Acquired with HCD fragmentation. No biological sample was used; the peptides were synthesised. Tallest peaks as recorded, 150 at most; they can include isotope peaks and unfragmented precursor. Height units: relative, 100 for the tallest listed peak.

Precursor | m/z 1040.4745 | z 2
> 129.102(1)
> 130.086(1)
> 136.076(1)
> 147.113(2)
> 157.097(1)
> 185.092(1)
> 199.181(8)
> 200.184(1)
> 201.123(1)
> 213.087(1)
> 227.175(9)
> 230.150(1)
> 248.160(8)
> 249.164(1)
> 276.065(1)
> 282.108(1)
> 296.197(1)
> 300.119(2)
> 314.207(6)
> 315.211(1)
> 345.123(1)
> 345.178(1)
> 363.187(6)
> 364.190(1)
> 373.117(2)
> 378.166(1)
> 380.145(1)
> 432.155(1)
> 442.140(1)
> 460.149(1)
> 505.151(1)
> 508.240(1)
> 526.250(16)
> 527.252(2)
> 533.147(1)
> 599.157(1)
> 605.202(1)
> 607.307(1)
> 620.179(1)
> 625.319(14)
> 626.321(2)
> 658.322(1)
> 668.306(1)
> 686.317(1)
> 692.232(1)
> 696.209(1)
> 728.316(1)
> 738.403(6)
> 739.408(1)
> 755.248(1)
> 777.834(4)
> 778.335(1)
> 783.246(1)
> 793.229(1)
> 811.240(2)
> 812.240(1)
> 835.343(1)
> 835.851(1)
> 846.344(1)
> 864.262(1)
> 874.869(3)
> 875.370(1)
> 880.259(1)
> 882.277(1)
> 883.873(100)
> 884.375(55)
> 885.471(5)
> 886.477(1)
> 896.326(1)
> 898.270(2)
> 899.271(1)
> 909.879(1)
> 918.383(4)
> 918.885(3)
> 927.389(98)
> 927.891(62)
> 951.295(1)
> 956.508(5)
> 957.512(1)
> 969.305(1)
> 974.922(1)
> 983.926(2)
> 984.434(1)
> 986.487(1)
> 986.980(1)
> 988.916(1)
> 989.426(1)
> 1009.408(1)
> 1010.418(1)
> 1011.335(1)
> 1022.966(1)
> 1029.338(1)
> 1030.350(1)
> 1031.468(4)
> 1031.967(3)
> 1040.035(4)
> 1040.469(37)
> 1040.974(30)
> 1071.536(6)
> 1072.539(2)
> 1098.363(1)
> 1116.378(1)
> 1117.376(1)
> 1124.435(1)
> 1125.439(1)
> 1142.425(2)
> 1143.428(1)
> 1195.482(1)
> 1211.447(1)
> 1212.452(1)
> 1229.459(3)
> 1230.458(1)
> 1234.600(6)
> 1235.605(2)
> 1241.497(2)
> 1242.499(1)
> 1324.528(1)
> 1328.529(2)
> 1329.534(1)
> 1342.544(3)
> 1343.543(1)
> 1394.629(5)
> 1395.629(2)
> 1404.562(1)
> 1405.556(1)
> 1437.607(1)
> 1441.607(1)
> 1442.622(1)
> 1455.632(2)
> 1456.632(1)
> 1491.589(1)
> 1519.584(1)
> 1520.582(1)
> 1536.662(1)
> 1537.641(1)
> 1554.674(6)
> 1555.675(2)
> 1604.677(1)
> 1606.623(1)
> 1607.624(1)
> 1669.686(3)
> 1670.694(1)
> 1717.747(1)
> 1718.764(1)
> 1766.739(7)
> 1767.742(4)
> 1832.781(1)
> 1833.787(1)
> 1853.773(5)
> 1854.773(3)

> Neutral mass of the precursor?
M = (m/z − 1.00728) × 2 = 2078.934 Da.

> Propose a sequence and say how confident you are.
LISPDC[Carbamidomethyl]C[Carbamidomethyl]YDAFIVYDTK [99%]

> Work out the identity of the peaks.
y1-H2O at 129.102 | y1-NH3 at 130.086 | immonium Y at 136.076 | y1 at 147.113 | internal-SP-CO at 157.097 | internal-SP at 185.092 | a2 at 199.181 | a2 isotope at 200.184 | internal-IS at 201.123 | internal-PD at 213.087 | b2 at 227.175 | y2-H2O at 230.150 | y2 at 248.160 | y2 isotope at 249.164 | internal-DC[Carbamidomethyl] at 276.065 | internal-SPD-H2O at 282.108 | b3-H2O at 296.197 | internal-SPD at 300.119 | b3 at 314.207 | b3 isotope at 315.211 | y3-H2O at 345.178 | y3 at 363.187 | y3 isotope at 364.190 | internal-PDC[Carbamidomethyl] at 373.117 | internal-VYD at 378.166 | internal-YDT at 380.145 | internal-SPDC[Carbamidomethyl] at 460.149 | y4-H2O at 508.240 | y4 at 526.250 | y4 isotope at 527.252 | internal-PDC[Carbamidomethyl]C[Carbamidomethyl] at 533.147 | internal-DC[Carbamidomethyl]C[Carbamidomethyl]Y at 599.157 | y5-H2O at 607.307 | y5 at 625.319 | y5 isotope at 626.321 | a6 at 658.322 | b6-H2O at 668.306 | b6 at 686.317 | internal-PDC[Carbamidomethyl]C[Carbamidomethyl]Y at 696.209 | y6 at 738.403 | y6 isotope at 739.408 | y12 2+ at 777.834 | y12 2+ isotope at 778.335 | internal-PDC[Carbamidomethyl]C[Carbamidomethyl]YD at 811.240 | internal-PDC[Carbamidomethyl]C[Carbamidomethyl]YD isotope at 812.240 | y13 2+ at 835.343 | y13 2+ isotope at 835.851 | b7 at 846.344 | y14-H2O 2+ at 874.869 | y14-H2O 2+ isotope at 875.370 | y14 2+ at 883.873 | y14 2+ isotope at 884.375 | y7 at 885.471 | y7 isotope at 886.477 | y15-H2O 2+ at 918.383 | y15-H2O 2+ isotope at 918.885 | y15 2+ at 927.389 | y15 2+ isotope at 927.891 | y8 at 956.508 | y8 isotope at 957.512 | y16-H2O 2+ at 974.922 | y16 2+ at 983.926 | y16 2+ isotope at 984.434 | b8 at 1009.408 | b8 isotope at 1010.418 | prec-H2O 2+ at 1031.468 | prec-H2O 2+ isotope at 1031.967 | prec 2+ at 1040.469 | prec 2+ isotope at 1040.974 | y9 at 1071.536 | y9 isotope at 1072.539 | b9 at 1124.435 | b9 isotope at 1125.439 | b10 at 1195.482 | y10 at 1234.600 | y10 isotope at 1235.605 | b11-H2O at 1324.528 | b11 at 1342.544 | b11 isotope at 1343.543 | y11 at 1394.629 | y11 isotope at 1395.629 | b12-H2O at 1437.607 | b12 at 1455.632 | b12 isotope at 1456.632 | y12-NH3 at 1537.641 | y13 at 1669.686 | y13 isotope at 1670.694 | b14 at 1717.747 | b14 isotope at 1718.764 | y14 at 1766.739 | y14 isotope at 1767.742 | b15 at 1832.781 | b15 isotope at 1833.787 | y15 at 1853.773 | y15 isotope at 1854.773